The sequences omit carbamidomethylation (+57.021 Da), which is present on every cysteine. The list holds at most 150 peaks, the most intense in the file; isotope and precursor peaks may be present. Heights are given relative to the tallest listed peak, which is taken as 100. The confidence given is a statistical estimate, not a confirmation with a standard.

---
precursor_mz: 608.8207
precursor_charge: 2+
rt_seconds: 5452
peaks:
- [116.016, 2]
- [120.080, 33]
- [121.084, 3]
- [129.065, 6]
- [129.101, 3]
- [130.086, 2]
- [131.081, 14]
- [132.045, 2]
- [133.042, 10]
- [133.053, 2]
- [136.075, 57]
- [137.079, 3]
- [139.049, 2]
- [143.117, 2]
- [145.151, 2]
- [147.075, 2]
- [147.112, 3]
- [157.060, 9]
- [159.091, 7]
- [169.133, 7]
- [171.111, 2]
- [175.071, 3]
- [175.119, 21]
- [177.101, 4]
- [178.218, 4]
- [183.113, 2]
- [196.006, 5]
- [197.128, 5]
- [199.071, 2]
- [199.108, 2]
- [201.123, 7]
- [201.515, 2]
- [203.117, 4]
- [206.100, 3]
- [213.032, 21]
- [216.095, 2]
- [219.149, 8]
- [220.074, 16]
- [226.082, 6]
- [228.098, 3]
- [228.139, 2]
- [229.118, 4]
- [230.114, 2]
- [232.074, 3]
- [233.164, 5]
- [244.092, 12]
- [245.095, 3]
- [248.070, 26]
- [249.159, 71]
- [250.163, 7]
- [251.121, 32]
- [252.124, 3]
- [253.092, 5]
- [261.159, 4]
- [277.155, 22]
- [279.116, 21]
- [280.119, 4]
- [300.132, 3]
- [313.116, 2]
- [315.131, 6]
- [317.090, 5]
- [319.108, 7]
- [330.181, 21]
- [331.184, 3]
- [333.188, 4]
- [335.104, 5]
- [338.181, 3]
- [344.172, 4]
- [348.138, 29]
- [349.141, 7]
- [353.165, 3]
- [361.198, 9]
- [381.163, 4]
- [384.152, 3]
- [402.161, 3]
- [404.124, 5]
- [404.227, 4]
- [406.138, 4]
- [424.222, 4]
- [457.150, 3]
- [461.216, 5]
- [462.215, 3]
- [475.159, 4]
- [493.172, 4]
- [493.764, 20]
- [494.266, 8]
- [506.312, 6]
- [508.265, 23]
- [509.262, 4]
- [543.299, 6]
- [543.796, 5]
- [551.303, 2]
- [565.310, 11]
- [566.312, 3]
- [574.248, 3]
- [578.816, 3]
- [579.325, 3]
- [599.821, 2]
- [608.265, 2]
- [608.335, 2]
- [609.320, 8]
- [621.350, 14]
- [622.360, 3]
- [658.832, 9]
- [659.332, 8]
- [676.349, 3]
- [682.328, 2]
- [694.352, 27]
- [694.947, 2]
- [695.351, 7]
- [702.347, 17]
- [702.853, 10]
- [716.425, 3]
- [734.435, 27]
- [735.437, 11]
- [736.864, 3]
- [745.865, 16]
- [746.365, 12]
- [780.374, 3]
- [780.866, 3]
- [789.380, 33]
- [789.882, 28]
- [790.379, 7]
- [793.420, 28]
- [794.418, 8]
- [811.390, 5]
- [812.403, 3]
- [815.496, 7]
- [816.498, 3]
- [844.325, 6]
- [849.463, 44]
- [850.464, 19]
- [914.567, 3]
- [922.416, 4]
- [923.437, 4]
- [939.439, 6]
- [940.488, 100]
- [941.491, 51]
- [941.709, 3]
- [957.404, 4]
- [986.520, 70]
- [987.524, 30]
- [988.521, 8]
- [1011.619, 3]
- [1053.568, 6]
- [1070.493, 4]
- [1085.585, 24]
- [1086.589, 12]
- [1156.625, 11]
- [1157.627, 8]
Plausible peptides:
1. YIFVENLYR [secure, 99%]
Mods: none; Formula: C59H85N13O15; Mass error: -1.6 ppm; Explained intensity: 31%; Backbone bonds with an ion: 7 of 8; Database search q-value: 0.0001; From protein: Thymidine kinase 2, mitochondrial (TK2, O00142); Protein positions: 141-149; Organism: Homo sapiens; Residues whose order the peaks leave open: N6-L7
Matched peaks: y1 at 175.119; y2 at 338.181; y4 at 565.310; y5 at 694.352; y6 at 793.420; y7 at 940.488; y8 at 1053.568; b2 at 277.155; b3 at 424.222; a2 at 249.159; precursor-H2O++ at 599.821; imm F at 120.080; imm Y at 136.075; imm F 13C at 121.084; imm Y 13C at 137.079; a2 13C at 250.163; y4 13C at 566.312; y5 13C at 695.351; y6 13C at 794.418; y7 13C at 941.491
Likely co-fragmented peptide: SCSSSCAVHDLIFWR/3 at m/z 608.94, with b2 at 248.070; b3 at 335.104; y2 at 361.198; y3 at 508.265; y4 at 621.350; y5 at 734.435; y6 at 849.463; y7 at 986.520; y8 at 1085.585; y9 at 1156.625

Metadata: The sample under study is from Homo sapiens. Experimental condition: material: retinal pigment epithelium, organelle-enriched fraction; clinical group: early AMD (Minnesota Grading System stage 2). The protein sample was treated with trypsin for digestion. Run on Orbitrap Fusion Lumos.